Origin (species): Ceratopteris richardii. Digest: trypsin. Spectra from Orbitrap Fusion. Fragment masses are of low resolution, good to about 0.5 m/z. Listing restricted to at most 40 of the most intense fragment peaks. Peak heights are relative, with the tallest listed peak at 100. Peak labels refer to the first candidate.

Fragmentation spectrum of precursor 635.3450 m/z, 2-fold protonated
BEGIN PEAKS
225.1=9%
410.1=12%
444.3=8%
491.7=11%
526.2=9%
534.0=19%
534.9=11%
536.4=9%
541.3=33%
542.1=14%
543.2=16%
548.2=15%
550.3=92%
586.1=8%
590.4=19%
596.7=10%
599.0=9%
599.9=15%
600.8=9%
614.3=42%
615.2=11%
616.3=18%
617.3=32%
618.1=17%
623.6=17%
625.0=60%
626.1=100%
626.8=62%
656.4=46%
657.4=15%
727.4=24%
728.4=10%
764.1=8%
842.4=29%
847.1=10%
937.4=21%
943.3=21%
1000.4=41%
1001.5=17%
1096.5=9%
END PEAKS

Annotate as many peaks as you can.
444.3 [y4] | 656.4 [y6 +PD] | 727.4 [y7 +A] | 842.4 [y8 +D] | 943.3 [y9 +T] | 1000.4 [y10 +G] | 550.3 [y11^2 +V] | 599.9 [y12^2 +V] | 543.2 [b6] | 614.3 [b7 +A] | 491.7 [y10-H2O^2] | 410.1 [b5-H2O] | 541.3 [y5-H2O or y11-H2O^2] | 626.1 [prec-H2O^2] | 615.2 [b7 M+1] | 657.4 [y6 M+1] | 728.4 [y7 M+1] | 1001.5 [y10 M+1]

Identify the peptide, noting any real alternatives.
AVVGTDAPDVAVR
Estimated probability: 99%

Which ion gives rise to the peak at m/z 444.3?
Peak at m/z 444.3, assigned y4: the last 4 residues (VAVR), charge 1+.

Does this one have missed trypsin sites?
Count: 0.

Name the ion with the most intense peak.
What appears at m/z 626.1 is prec-H2O^2, namely the whole peptide after loss of water.

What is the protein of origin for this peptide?
AB hydrolase-1 domain-containing protein (KP509_25G039400, A0A8T2RPL1), residues 171 to 183.